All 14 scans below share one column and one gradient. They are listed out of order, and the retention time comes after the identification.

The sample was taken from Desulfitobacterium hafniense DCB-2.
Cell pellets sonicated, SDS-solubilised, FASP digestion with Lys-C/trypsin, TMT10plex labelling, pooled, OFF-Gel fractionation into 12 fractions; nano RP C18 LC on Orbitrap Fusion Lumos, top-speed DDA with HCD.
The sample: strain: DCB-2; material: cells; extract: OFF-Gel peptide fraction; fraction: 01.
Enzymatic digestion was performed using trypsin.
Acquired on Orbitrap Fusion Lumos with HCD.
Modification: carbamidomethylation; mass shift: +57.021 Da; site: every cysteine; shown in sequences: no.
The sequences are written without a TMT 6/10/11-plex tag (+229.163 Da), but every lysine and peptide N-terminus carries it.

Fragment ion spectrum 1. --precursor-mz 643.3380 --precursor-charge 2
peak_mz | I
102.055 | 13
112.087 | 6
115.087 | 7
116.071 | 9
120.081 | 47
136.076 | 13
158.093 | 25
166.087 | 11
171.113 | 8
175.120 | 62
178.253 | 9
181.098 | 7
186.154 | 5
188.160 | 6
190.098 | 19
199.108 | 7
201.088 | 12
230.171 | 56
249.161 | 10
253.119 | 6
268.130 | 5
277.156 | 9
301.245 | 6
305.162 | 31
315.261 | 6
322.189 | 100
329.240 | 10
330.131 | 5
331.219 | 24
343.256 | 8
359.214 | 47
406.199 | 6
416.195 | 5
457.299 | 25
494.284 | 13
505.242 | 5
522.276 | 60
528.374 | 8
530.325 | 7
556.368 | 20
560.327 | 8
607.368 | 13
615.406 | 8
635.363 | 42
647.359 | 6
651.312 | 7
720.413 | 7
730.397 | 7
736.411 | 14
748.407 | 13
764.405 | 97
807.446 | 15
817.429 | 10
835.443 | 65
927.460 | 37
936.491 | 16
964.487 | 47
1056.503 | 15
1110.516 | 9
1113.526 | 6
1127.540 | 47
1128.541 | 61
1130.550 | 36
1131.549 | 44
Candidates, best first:
  EYLEAEFR (near certain, 99%)
Marked peaks: 322.189: y2, 764.405: b4, 835.443: b5, 175.120: y1, 522.276: b2, 230.171: tag ion, 359.214: b1, 120.081: immonium F, 964.487: b6, 635.363: b3, 927.460: y7, 305.162: y2-17, 158.093: y1-17, 331.219: a1, 936.491: a6, 807.446: a5, 736.411: a4, 494.284: a2, 136.076: immonium Y, 102.055: immonium E, 607.368: a3, 201.088: internal EA, 249.161: internal YL-28, 817.429: b5-18, 277.156: internal YL, 651.312: y5, 406.199: internal YLE, 112.087: immonium R-17, 505.242: y4-17, 330.131: internal EAE
RT: 80.6 min

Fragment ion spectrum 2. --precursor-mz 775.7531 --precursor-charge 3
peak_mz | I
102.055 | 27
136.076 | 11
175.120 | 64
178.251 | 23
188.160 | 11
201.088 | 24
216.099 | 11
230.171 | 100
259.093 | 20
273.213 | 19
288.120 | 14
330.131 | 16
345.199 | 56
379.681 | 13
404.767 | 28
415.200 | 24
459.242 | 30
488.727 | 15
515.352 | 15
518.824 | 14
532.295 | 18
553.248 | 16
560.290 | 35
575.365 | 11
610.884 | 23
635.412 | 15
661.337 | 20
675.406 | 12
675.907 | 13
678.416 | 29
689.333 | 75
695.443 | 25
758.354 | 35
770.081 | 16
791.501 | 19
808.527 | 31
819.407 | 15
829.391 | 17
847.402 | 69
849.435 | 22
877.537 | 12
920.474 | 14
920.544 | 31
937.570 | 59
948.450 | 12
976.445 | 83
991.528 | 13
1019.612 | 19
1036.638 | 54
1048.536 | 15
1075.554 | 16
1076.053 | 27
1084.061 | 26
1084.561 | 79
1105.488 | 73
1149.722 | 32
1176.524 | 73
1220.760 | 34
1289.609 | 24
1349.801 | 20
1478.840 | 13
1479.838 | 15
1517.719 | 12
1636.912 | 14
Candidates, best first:
  DNTESAEEALVEIYKR (near certain, 99%)
Marked peaks: 230.171: tag ion, 976.445: b7, 689.333: b4, 1105.488: b8, 1176.524: b9, 847.402: b6, 175.120: y1, 937.570: y5, 345.199: b1, 1036.638: y6, 560.290: b3, 758.354: b5-18, 1220.760: y8, 1149.722: y7, 808.527: y4, 920.544: y5-17, 459.242: b2, 678.416: y3-17, 404.767: y4(2+), 102.055: immonium E, 695.443: y3, 1289.609: b10, 201.088: internal AE, 610.884: y8(2+), 259.093: internal EE, 1349.801: y9, 661.337: a4, 791.501: y4-17, 1019.612: y6-17, 532.295: a3, 829.391: b6-18, 770.081: parent-17(3+), 330.131: internal AEE, 515.352: y2-17, 1479.838: y10 M+1, 819.407: a6, 1636.912: y12, 518.824: y6(2+), 288.120: internal ESA, 1478.840: y10, 675.907: y9(2+) M+1, 1517.719: b12, 948.450: a7, 675.406: y9(2+), 575.365: y7(2+), 136.076: immonium Y, 216.099: internal NT
RT: 93.2 min

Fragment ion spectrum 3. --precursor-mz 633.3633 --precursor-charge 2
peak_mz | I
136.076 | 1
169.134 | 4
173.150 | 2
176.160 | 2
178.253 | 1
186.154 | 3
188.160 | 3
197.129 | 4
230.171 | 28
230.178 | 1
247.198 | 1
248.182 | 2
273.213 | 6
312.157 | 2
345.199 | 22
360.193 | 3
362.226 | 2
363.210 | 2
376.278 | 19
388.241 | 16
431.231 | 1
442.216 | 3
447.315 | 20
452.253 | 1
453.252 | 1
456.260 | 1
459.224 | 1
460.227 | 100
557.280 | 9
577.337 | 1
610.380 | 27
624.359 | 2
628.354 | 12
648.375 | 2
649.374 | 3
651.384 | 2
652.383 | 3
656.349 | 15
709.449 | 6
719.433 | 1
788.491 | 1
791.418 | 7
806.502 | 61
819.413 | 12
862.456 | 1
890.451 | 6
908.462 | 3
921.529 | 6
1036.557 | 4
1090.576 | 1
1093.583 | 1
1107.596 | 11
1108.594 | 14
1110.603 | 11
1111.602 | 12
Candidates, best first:
  DDPVYAK (near certain, 99%)
Marked peaks: 460.227: b2, 806.502: y5, 230.171: tag ion, 610.380: y3, 345.199: b1, 447.315: y2, 376.278: y1, 656.349: b4, 628.354: a4, 819.413: b5, 557.280: b3, 791.418: a5, 890.451: b6, 921.529: y6, 709.449: y4, 169.134: internal PV-28, 197.129: internal PV, 360.193: internal PVY, 442.216: b2-18, 624.359: parent-18(2+), 312.157: internal DPV, 862.456: a6, 431.231: internal PVYA, 136.076: immonium Y
RT: 65.7 min

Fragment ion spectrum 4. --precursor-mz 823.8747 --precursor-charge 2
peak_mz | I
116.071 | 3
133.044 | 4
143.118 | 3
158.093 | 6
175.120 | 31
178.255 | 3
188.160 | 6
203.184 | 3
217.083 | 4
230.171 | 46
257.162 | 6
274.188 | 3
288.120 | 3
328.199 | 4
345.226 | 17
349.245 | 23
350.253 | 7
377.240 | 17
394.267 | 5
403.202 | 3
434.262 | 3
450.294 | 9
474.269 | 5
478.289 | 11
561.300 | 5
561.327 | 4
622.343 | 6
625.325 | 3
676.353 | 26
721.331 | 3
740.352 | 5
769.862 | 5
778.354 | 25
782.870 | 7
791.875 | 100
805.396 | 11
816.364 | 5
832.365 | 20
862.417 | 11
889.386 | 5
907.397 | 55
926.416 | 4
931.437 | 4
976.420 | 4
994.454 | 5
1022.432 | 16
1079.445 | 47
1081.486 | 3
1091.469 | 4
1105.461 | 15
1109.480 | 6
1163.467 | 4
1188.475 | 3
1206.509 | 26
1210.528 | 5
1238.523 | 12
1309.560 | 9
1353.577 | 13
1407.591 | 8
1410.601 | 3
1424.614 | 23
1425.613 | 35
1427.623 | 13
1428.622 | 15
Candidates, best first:
  FTM[Oxidation]DEGCSEAVR (near certain, 99%)
Marked peaks: 791.875: parent-64(2+), 907.397: y8, 230.171: tag ion, 175.120: y1, 676.353: b4-64, 1206.509: y11-64, 778.354: y7, 349.245: a1, 377.240: b1, 345.226: y3, 1022.432: y9, 1105.461: y10-64, 1238.523: b9-64, 862.417: b6-64, 805.396: b5-64, 478.289: b2, 1309.560: b10-64, 450.294: a2, 257.162: y2-17, 1109.480: b8-64, 158.093: y1-17, 561.300: y5, 740.352: b4, 474.269: y4, 889.386: y8-18, 328.199: y3-17, 133.044: immonium C(cam), 561.327: b3-64, 926.416: b6, 288.120: internal SEA, 274.188: y2, 721.331: y6, 625.325: b3
RT: 63.2 min

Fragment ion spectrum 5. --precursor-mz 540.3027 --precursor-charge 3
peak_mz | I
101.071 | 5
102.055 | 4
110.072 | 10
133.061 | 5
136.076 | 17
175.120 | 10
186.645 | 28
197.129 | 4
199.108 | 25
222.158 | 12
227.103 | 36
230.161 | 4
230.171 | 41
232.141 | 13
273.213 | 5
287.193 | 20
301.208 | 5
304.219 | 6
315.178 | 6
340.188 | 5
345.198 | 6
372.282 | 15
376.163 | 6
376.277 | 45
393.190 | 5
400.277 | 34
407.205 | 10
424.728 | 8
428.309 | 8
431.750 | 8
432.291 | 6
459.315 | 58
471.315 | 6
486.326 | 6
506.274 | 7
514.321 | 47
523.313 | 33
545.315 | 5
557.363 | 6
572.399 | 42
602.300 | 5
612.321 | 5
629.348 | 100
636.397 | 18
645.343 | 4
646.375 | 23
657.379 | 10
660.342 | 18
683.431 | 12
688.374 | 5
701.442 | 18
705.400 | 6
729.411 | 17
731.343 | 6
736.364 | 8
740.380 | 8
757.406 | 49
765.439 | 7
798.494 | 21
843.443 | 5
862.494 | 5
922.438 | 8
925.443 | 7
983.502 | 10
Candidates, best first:
  GINDQPEIM[Oxidation]K (near certain, 99%)
Marked peaks: 629.348: b4, 459.315: y2-64, 757.406: b5, 514.321: b3, 376.277: y1, 572.399: y3-64, 230.171: tag ion, 227.103: internal PE, 400.277: b2, 523.313: y2, 199.108: internal PE-28, 798.494: y5-64, 287.193: b1, 636.397: y3, 701.442: y4-64, 729.411: a5, 372.282: a2, 983.502: b7, 740.380: b5-17, 431.750: y5(2+), 765.439: y4, 486.326: a3, 612.321: b4-17, 862.494: y5, 340.188: internal PEI, 101.071: immonium Q, 102.055: immonium E
RT: 70.7 min

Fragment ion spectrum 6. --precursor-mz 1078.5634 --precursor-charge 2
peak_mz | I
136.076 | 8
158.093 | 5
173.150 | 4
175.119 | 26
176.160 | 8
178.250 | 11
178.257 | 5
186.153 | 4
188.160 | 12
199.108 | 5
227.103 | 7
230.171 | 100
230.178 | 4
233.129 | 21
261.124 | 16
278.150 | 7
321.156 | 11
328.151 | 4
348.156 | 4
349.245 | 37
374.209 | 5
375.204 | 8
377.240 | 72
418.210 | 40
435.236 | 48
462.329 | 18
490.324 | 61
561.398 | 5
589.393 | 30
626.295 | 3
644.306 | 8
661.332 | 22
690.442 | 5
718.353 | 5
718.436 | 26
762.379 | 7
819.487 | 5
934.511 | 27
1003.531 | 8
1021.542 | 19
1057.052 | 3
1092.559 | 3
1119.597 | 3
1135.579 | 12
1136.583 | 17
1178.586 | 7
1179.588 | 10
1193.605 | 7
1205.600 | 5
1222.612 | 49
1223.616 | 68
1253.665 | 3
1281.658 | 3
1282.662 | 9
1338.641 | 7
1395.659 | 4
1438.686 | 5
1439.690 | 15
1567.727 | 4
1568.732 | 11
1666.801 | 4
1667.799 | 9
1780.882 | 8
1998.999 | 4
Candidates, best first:
  FLVETDSPYLTPEPYR (near certain, 99%)
Marked peaks: 230.171: tag ion, 377.240: b1, 1223.616: y10 M+1, 490.324: b2, 1222.612: y10, 435.236: y3, 418.210: y3-17, 349.245: a1, 589.393: b3, 934.511: b6, 175.119: y1, 718.436: b4, 661.332: y5, 233.129: internal PY-28, 1021.542: b7, 462.329: a2, 1136.583: y9 M+1, 261.124: internal PY, 1135.579: y9, 321.156: y2-17, 1667.799: y14 M+1, 136.076: immonium Y, 1003.531: b7-18, 644.306: y5-17, 762.379: y6, 227.103: internal PE, 690.442: a4, 374.209: internal PYL, 1438.686: y12, 561.398: a3, 158.093: y1-17, 819.487: b5, 199.108: internal TP, 1666.801: y14, 348.156: internal SPY, 1567.727: y13, 328.151: internal TPE, 1281.658: b9, 1253.665: a9
RT: 105.3 min

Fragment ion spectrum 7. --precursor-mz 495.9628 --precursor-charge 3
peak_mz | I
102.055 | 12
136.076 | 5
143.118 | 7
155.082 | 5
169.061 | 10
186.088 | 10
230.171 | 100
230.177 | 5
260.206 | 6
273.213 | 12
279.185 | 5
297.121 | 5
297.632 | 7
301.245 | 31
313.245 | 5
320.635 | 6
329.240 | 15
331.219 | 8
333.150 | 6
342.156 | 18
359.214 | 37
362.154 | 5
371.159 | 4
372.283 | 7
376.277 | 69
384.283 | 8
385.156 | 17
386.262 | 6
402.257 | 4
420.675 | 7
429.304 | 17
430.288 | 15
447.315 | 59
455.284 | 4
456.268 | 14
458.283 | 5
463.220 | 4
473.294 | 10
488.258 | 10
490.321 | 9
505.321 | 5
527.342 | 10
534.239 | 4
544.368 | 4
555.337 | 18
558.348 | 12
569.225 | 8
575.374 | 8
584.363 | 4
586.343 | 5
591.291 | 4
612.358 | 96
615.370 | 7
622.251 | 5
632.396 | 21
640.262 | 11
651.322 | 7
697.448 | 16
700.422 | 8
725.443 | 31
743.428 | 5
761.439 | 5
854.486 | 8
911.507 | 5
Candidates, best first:
  EPVGLEGQAK (near certain, 99%)
Marked peaks: 230.171: tag ion, 612.358: b4, 376.277: y1, 447.315: y2, 359.214: b1, 725.443: b5, 632.396: y4, 555.337: b3, 429.304: y2-18, 697.448: a5, 430.288: y2-17, 456.268: b2, 558.348: y3-17, 102.055: immonium E, 527.342: a3, 186.088: internal GQ, 331.219: a1, 854.486: b6, 575.374: y3, 615.370: y4-17, 743.428: y5-18, 761.439: y5, 911.507: b7, 584.363: a4
RT: 69.4 min

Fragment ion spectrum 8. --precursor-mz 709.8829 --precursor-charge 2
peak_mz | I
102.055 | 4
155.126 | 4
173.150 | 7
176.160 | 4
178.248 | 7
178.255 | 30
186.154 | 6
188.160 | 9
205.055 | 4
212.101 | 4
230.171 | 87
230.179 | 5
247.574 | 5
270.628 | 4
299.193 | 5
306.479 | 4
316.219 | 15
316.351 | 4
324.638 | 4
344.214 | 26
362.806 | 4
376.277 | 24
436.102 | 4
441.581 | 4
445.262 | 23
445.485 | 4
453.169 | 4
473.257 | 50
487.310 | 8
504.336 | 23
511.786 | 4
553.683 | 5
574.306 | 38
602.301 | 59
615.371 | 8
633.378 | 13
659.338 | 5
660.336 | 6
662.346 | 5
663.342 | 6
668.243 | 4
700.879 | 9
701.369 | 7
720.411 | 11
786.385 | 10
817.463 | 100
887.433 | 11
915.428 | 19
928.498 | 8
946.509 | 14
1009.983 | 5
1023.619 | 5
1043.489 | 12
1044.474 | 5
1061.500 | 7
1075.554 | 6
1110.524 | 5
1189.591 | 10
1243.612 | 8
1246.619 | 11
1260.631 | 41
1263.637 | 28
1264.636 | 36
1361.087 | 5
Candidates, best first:
  NEEPSEQK (near certain, 99%)
Marked peaks: 817.463: y5, 230.171: tag ion, 602.301: b3, 473.257: b2, 574.306: a3, 344.214: b1, 376.277: y1, 445.262: a2, 504.336: y2, 915.428: b6, 316.219: a1, 946.509: y6, 633.378: y3, 1043.489: b7, 720.411: y4, 887.433: a6, 786.385: b5, 700.879: parent-18(2+), 928.498: y6-18, 615.371: y3-18, 487.310: y2-17, 701.369: parent-17(2+), 1075.554: y7, 102.055: immonium E
RT: 48.5 min

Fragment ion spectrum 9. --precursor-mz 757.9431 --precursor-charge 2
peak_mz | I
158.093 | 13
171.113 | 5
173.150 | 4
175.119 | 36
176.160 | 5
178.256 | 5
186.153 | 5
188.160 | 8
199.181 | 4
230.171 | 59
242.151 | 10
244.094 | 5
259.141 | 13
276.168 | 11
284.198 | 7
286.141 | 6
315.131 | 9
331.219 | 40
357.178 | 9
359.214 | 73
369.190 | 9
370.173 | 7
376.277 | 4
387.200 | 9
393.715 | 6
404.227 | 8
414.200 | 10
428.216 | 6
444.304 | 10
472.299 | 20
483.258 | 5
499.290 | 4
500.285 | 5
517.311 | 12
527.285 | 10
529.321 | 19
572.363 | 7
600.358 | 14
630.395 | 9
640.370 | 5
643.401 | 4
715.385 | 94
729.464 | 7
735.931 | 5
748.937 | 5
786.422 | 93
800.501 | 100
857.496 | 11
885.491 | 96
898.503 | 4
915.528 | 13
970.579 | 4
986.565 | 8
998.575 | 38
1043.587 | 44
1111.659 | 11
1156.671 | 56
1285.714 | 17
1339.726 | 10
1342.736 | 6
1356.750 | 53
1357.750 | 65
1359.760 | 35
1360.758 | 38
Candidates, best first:
  ELGADAVILQTR (near certain, 99%)
Marked peaks: 800.501: y7, 885.491: b7, 715.385: b5, 786.422: b6, 359.214: b1, 230.171: tag ion, 1156.671: y11, 1043.587: y10, 331.219: a1, 998.575: b8, 175.119: y1, 472.299: b2, 529.321: b3, 600.358: b4, 158.093: y1-17, 915.528: y8, 259.141: y2-17, 517.311: y4, 857.496: a7, 1111.659: b9, 276.168: y2, 444.304: a2, 242.151: internal LQ, 357.178: internal LGAD, 315.131: internal GADA, 387.200: y3-17, 630.395: y5, 404.227: y3, 986.565: y9, 284.198: internal AVI, 572.363: a4, 729.464: y6, 286.141: internal DAV, 748.937: parent-18(2+), 500.285: y4-17, 171.113: internal LG, 244.094: internal GAD, 898.503: y8-17, 970.579: a8
RT: 87.6 min

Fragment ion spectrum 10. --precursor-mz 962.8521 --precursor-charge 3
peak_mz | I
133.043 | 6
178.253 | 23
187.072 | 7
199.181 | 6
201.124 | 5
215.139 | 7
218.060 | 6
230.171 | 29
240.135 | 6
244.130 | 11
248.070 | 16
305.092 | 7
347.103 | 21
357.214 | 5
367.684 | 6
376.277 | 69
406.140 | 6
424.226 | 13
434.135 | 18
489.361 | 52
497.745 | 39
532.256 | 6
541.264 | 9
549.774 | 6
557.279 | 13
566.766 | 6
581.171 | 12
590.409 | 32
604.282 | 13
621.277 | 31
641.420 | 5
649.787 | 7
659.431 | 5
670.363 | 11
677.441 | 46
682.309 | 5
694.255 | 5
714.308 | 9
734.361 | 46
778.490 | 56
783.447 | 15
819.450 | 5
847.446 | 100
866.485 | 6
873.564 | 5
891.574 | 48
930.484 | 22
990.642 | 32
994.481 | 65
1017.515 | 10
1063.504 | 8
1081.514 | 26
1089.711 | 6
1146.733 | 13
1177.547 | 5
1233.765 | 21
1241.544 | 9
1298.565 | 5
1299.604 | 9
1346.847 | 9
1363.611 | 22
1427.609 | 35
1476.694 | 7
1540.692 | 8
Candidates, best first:
  EM[Oxidation]DLLM[Oxidation]SCGEIISGVVLTSTLK (near certain, 99%)
Marked peaks: 847.446: b5, 376.277: y1, 994.481: b6, 778.490: y5, 489.361: y2, 891.574: y6, 677.441: y4, 734.361: b4, 1427.609: b10, 590.409: y3, 990.642: y7, 621.277: b3, 230.171: tag ion, 1081.514: b7, 1363.611: b10-64, 930.484: b6-64, 1233.765: y10, 347.103: internal CGE, 434.135: internal SCGE, 248.070: internal SC, 783.447: b5-64, 1146.733: y9, 557.279: b3-64, 244.130: internal SGV, 670.363: b4-64, 1017.515: b7-64, 1241.544: b8, 1346.847: y11, 1063.504: b7-18, 1540.692: b11, 305.092: internal SCG, 187.072: internal GE, 215.139: internal LT, 1476.694: b11-64, 133.043: immonium C(cam), 1089.711: y8, 218.060: internal CG, 819.450: a5, 1177.547: b8-64, 201.124: internal IS, 873.564: y6-18, 357.214: internal ISGV, 1298.565: b9, 659.431: y4-18
RT: 121.5 min

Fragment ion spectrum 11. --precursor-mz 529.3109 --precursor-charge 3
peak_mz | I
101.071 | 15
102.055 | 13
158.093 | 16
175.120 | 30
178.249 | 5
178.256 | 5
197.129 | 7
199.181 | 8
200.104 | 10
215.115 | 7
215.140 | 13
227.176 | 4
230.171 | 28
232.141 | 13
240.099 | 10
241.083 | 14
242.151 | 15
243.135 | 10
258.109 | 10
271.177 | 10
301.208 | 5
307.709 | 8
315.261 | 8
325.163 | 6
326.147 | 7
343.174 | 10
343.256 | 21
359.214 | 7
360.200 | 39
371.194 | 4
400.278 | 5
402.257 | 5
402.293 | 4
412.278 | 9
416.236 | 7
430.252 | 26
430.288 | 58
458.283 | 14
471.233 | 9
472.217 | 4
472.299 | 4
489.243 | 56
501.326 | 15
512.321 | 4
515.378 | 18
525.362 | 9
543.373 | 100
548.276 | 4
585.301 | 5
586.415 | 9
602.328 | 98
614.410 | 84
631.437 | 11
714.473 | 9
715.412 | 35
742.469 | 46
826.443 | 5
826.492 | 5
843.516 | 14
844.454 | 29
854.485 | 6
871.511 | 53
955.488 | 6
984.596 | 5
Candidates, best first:
  LSLAQEILEQGR (near certain, 99%)
Marked peaks: 543.373: b3, 602.328: y5, 614.410: b4, 430.288: b2, 489.243: y4, 871.511: b6, 742.469: b5, 360.200: y3, 715.412: y6, 175.120: y1, 844.454: y7, 230.171: tag ion, 343.256: b1, 515.378: a3, 158.093: y1-17, 101.071: immonium Q, 843.516: a6, 102.055: immonium E, 215.140: internal EI-28, 232.141: y2, 200.104: internal AQ, 240.099: internal QE-18, 258.109: internal QE, 343.174: y3-17, 243.135: internal EI, 714.473: a5, 586.415: a4, 412.278: b2-18, 471.233: y4-18, 525.362: b3-18, 199.181: internal IL-28, 315.261: a1, 215.115: y2-17, 955.488: y8-17, 854.485: b6-17, 585.301: y5-17, 826.443: y7-18, 984.596: b7, 472.217: y4-17, 402.293: a2, 371.194: internal QEI, 227.176: internal IL
RT: 106.0 min

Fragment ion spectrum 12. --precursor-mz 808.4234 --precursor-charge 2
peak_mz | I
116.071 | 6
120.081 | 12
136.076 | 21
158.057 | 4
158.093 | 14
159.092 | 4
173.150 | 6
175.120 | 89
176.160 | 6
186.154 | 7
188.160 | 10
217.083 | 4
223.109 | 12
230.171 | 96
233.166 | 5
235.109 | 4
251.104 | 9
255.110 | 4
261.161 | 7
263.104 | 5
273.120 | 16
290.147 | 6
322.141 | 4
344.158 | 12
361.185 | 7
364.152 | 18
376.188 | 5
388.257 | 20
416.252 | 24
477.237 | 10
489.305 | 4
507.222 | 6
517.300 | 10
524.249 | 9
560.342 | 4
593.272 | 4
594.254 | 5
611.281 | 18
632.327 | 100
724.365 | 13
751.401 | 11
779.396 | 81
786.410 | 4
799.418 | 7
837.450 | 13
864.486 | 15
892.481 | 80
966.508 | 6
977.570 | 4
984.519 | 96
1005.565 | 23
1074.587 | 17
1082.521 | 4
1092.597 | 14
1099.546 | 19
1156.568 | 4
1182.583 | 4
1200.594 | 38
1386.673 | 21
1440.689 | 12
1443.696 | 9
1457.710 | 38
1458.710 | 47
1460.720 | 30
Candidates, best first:
  WTDFLISYADR (near certain, 99%)
Marked peaks: 632.327: b3, 230.171: tag ion, 984.519: y8, 175.120: y1, 779.396: b4, 892.481: b5, 1200.594: y10, 416.252: b1, 1005.565: b6, 136.076: immonium Y, 388.257: a1, 1099.546: y9, 364.152: internal TDF, 611.281: y5, 1074.587: b7-18, 273.120: y2-17, 864.486: a5, 1092.597: b7, 158.093: y1-17, 837.450: y7, 724.365: y6, 223.109: internal SY-28, 344.158: y3-17, 120.081: immonium F, 751.401: a4, 477.237: internal TDFL, 517.300: b2, 524.249: y4, 251.104: internal SY, 799.418: parent-18(2+), 261.161: internal FL, 361.185: y3, 507.222: y4-17, 966.508: y8-18, 290.147: y2, 376.188: internal DFL, 594.254: y5-17, 263.104: internal DF, 233.166: internal FL-28, 235.109: internal YA, 159.092: immonium W, 1082.521: y9-17, 977.570: a6, 1182.583: y10-18, 489.305: a2, 217.083: internal TD, 593.272: y5-18, 322.141: internal SYA
RT: 116.6 min

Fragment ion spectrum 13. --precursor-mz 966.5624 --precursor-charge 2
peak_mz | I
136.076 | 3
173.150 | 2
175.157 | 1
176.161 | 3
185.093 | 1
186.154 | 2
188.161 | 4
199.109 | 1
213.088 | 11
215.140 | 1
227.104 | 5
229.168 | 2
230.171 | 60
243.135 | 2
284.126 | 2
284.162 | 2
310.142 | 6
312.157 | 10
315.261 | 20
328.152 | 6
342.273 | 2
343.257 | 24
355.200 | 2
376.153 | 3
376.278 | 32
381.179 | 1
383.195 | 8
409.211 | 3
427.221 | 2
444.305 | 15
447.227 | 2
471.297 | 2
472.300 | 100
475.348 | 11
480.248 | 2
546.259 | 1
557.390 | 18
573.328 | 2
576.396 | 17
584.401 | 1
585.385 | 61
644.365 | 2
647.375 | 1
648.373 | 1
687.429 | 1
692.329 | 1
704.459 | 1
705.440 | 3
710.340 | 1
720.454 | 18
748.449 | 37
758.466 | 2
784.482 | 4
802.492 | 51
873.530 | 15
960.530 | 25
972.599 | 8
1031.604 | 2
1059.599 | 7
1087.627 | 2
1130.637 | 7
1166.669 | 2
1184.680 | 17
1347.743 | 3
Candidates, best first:
  IELYPDVAPETVK (near certain, 99%)
Marked peaks: 472.300: b2, 585.385: b3, 230.171: tag ion, 802.492: y5, 748.449: b4, 376.278: y1, 960.530: b6, 343.257: b1, 315.261: a1, 557.390: a3, 720.454: a4, 576.396: y3, 1184.680: y9, 873.530: y6, 444.305: a2, 475.348: y2, 213.088: internal PD, 312.157: internal PDV, 972.599: y7, 383.195: internal PDVA, 1059.599: b7, 1130.637: b8, 328.152: internal PET, 310.142: internal PET-18, 227.104: internal PE, 784.482: y5-18, 705.440: y4, 1347.743: y10, 376.153: internal YPD, 136.076: immonium Y, 243.135: internal EL, 1087.627: y8, 480.248: internal PDVAP, 1031.604: a7, 427.221: internal PETV, 1166.669: y9-18, 199.109: internal PE-28, 687.429: y4-18, 185.093: internal PD-28, 215.140: internal EL-28
RT: 99.5 min

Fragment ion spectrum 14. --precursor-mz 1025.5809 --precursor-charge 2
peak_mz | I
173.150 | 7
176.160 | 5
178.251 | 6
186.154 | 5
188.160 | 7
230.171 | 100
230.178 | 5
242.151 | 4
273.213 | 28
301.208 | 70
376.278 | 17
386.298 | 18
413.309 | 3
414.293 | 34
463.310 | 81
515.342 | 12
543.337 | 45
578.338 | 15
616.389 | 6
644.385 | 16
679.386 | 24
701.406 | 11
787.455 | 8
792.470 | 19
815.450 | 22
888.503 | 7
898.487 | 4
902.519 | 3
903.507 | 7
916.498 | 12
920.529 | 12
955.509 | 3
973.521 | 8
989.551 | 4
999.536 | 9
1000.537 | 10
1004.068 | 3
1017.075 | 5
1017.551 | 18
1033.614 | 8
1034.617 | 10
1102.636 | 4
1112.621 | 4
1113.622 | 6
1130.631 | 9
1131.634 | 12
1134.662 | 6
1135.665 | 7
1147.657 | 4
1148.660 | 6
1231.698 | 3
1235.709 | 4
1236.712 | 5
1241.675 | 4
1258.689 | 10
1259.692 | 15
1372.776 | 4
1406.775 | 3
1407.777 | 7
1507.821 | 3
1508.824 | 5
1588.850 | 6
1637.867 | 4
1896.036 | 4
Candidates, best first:
  AIETGNTTLQLTDSK (near certain, 99%)
Marked peaks: 230.171: tag ion, 463.310: y2, 301.208: b1, 543.337: b3, 414.293: b2, 273.213: a1, 679.386: y4, 815.450: b6, 792.470: y5, 386.298: a2, 1017.551: b8, 376.278: y1, 644.385: b4, 578.338: y3, 1259.692: b10 M+1, 916.498: b7, 920.529: y6, 515.342: a3, 1131.634: b9 M+1, 701.406: b5, 1034.617: y7 M+1, 1258.689: b10, 1000.537: b8-18 M+1, 1130.631: b9, 999.536: b8-18, 1033.614: y7, 787.455: a6, 888.503: a7, 903.507: y6-17, 1135.665: y8 M+1, 616.389: a4, 1134.662: y8, 1236.712: y9 M+1, 1017.075: parent-17(2+), 1112.621: b9-18, 898.487: b7-18, 1235.709: y9, 242.151: internal LQ, 1102.636: a9, 989.551: a8, 902.519: y6-18, 1406.775: y11, 1507.821: y12
RT: 84.1 min